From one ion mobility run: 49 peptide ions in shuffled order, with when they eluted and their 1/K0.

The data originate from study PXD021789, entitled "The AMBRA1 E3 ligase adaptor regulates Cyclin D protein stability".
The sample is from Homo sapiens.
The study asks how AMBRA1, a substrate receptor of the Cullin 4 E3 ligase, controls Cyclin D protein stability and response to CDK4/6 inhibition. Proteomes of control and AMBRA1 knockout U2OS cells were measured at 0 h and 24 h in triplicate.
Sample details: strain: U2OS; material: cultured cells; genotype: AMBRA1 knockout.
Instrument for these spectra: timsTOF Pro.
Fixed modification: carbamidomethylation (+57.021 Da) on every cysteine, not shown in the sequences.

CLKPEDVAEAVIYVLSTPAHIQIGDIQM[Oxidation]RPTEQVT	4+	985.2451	42.1	1.005
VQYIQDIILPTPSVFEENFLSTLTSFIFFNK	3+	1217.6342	47.1	1.201
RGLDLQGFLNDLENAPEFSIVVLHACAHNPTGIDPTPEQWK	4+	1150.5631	40.3	1.196
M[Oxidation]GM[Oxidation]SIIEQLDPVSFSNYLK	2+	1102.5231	32.8	1.256
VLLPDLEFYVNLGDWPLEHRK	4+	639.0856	36.3	0.881
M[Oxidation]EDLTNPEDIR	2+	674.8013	13.5	0.970
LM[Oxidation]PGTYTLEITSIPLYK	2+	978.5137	29.8	1.181
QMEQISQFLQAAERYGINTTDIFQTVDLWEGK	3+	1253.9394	43.5	1.196
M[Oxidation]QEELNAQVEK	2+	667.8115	7.9	0.963
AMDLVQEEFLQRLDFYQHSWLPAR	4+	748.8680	34.8	0.953
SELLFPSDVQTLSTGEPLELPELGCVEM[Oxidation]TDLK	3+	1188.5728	36.6	1.148
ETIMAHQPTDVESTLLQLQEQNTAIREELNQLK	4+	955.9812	33.3	1.120
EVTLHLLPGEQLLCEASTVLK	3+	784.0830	35.1	0.969
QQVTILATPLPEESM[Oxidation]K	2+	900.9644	21.5	1.127
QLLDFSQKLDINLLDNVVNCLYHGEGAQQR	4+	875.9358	38.7	1.062
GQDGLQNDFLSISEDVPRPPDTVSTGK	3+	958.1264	27.3	1.030
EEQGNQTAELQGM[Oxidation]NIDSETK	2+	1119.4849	11.4	1.203
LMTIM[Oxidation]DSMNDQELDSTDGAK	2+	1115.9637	19.4	1.226
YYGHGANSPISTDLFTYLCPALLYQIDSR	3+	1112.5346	38.4	1.095
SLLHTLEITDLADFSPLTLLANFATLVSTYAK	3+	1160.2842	47.1	1.186
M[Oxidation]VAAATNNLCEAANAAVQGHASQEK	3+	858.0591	17.3	1.063
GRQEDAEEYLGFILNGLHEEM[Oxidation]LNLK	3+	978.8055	36.4	1.193
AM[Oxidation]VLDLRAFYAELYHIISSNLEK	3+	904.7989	44.2	1.021
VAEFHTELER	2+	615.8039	11.3	0.958
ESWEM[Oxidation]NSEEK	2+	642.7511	5.1	0.955
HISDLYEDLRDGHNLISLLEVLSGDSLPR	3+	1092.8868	41.3	1.090
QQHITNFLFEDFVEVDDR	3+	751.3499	30.7	0.929
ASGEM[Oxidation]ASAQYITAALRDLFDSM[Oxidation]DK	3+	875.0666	36.5	1.106
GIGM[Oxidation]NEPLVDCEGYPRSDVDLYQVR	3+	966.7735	22.4	1.005
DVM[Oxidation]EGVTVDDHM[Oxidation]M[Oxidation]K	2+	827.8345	7.6	1.083
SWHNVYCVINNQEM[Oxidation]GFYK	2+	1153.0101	21.9	1.232
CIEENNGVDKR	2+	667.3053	0.0	0.956
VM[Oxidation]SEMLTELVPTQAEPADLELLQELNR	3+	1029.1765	36.6	1.103
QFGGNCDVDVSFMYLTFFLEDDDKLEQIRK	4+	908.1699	39.0	1.078
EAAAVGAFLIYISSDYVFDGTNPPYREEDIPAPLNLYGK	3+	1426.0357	41.9	1.258
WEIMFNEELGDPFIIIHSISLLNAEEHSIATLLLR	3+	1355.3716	46.9	1.249
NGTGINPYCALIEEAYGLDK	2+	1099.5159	32.7	1.251
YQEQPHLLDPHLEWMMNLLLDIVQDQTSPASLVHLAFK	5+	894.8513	47.0	1.101
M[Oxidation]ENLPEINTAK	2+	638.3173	13.2	0.941
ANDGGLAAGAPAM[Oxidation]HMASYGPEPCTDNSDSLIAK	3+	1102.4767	19.9	1.103
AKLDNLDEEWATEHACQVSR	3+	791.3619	17.3	1.034
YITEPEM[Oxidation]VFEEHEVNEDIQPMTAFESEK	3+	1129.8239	27.2	1.102
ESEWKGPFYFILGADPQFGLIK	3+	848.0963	38.6	0.962
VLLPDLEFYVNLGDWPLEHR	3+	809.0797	39.1	1.024
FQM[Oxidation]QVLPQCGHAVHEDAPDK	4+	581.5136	12.2	0.898
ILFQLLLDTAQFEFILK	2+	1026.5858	46.3	1.230
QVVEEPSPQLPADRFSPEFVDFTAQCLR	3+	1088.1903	30.1	1.108
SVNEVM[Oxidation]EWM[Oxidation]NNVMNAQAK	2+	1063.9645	21.5	1.205
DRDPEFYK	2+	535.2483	7.2	0.877